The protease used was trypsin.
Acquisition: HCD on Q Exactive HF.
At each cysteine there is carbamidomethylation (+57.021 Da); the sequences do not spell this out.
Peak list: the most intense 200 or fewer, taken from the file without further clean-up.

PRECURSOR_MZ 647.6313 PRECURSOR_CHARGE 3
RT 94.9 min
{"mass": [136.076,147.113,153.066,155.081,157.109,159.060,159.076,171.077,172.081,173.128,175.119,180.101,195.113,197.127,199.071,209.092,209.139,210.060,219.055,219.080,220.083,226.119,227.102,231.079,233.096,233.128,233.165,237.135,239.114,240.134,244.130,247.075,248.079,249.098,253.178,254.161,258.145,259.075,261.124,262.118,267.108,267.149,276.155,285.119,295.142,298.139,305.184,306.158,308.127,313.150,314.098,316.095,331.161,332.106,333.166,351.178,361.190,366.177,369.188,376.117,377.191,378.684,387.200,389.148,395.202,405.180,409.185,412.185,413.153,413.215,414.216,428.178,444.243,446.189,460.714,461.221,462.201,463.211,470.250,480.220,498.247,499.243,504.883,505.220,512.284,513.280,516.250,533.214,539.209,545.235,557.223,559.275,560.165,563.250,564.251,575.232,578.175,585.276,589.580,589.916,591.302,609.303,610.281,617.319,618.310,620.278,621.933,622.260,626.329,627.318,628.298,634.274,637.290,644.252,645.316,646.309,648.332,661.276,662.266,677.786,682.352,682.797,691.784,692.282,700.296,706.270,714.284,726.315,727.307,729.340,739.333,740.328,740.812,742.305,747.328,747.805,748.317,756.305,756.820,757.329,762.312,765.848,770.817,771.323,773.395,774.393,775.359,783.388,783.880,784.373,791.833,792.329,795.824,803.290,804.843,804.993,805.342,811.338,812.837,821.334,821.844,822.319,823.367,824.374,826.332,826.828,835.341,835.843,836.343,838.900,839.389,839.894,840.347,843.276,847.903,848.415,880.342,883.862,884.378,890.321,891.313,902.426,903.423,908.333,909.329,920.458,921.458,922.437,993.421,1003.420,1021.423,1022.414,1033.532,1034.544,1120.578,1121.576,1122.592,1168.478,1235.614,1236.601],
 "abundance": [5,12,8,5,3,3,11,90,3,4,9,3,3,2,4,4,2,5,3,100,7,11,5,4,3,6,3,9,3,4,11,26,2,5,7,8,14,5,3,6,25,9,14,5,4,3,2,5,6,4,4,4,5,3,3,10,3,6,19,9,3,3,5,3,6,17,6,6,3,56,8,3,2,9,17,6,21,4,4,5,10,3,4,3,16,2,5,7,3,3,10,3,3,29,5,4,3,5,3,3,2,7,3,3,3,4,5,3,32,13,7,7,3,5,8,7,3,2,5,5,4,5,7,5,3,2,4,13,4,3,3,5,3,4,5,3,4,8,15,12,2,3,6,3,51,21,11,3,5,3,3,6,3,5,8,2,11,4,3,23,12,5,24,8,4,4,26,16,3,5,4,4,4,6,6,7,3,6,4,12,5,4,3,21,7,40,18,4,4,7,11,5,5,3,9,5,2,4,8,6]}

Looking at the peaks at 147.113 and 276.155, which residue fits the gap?
They sit 129.042 apart, and that matches glutamate (E) (residue mass 129.043).

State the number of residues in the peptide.
Number of residues: 16.

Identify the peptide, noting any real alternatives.
DMESDKDSLFFNVHEK
Confidence: 0.99

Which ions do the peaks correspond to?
{"147.113": "y1", "219.080": "a2", "220.083": "a2 13C", "247.075": "b2", "248.079": "b2 13C", "258.145": "y2-H2O", "276.155": "y2", "313.150": "internal SDK-H2O", "314.098": "internal ESD-H2O", "331.161": "internal SDK", "332.106": "internal ESD", "351.178": "internal NVH", "361.190": "internal FNV", "366.177": "internal VHE", "376.117": "b3", "378.684": "y6-NH3++", "387.200": "y6++", "395.202": "y3-H2O", "409.185": "internal FFN", "413.215": "y3", "414.216": "y3 13C", "444.243": "internal KDSL", "446.189": "internal SDKD", "480.220": "internal NVHE", "498.247": "internal FNVH", "512.284": "y4", "560.165": "b5-H2O", "578.175": "b5", "609.303": "y5-NH3", "618.310": "y10++", "626.329": "y5", "682.352": "y11++", "706.270": "b6", "773.395": "y6", "774.393": "y6 13C", "783.388": "y13++", "803.290": "b7-H2O", "838.900": "y14-H2O++", "839.389": "y14-NH3++", "839.894": "y14-NH3++ 13C", "847.903": "y14++", "890.321": "b8-H2O", "891.313": "b8-NH3", "908.333": "b8", "909.329": "b8 13C", "920.458": "y7", "921.458": "y7 13C", "993.421": "a9", "1021.423": "b9", "1120.578": "y9", "1121.576": "y9 13C", "1168.478": "b10", "1235.614": "y10"}

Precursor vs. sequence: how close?
The calculated m/z is 647.6280, so the error is +5.1 ppm.

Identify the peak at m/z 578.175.
The peak at m/z 578.175 is assigned to b5, which represents the first 5 residues (DMESD), charge 1+.

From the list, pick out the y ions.
y1, y2, y3, y4, y5, y6, y7, y9, y10, y11, y13 and y14.